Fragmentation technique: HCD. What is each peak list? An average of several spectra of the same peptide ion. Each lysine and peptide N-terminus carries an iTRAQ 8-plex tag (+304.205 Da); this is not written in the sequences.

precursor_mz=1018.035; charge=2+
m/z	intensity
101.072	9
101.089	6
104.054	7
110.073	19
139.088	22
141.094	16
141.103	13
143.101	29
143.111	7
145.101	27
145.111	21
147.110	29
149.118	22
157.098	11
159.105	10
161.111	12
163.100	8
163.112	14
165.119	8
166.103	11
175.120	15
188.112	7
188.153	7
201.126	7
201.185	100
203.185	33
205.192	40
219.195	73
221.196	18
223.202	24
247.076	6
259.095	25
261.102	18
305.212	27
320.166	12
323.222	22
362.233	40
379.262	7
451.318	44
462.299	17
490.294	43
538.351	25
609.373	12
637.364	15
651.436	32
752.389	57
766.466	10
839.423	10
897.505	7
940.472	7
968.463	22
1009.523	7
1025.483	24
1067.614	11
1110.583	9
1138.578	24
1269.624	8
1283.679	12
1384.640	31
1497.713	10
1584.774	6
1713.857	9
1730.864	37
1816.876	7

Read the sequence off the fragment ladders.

The neutral mass of the precursor (m/z 1018.035, 2+) is 2034.055 Da.

y fragments, read from the C-terminus, starting with one water and one proton (19.018):
y1 451.318: +432.300 = K(+304.21)
y2 538.351: +87.033 = S
y3 651.436: +113.085 = L/I
y4 766.466: +115.030 = D
y5 897.505: +131.039 = M
y7 1067.614: +170.109 = maybe A + V, or G + L/I; order not shown
y9 1283.679: +216.065 = maybe D + T, or E + S; order not shown
MH+ - last y ion: 751.38 = an open gap

b ladder, starting at 1.007 for a proton, read from the N-terminus:
b1 362.233: +361.226 = G with the terminal +304.21
b2 490.294: +128.061 = Q
b3 637.364: +147.070 = F
b4 752.389: +115.025 = D
b5 839.423: +87.034 = S
b6 968.463: +129.040 = E
b7 1025.483: +57.020 = G
b8 1138.578: +113.095 = L/I
b9 1269.624: +131.046 = M
b10 1384.640: +115.016 = D
b11 1497.713: +113.073 = L/I
The whole peptide (MH+ - H2O) lies 519.34 above the last b ion, matching maybe K(+304.21) + S; order not shown

The peptide matched here is GQFDSEGLMDLSK; its mass is calculated as 2034.055 Da. These steps cannot tell L from I.

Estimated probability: 99%
Explained peaks: {"y1": 451.32, "y2": 538.35, "y3": 651.44, "y4": 766.47, "y5": 897.51, "y7": 1067.61, "y9": 1283.68, "b1": 362.23, "b2": 490.29, "b3": 637.36, "b4": 752.39, "b5": 839.42, "b6": 968.46, "b7": 1025.48, "b8": 1138.58, "b9": 1269.62, "b10": 1384.64, "b11": 1497.71, "b12": 1584.77, "a2": 462.30, "a3": 609.37, "a6": 940.47, "a8": 1110.58, "precursor-17^2+": 1009.52, "imm. Q": 101.07, "imm. M": 104.05, "intact tag": 305.21}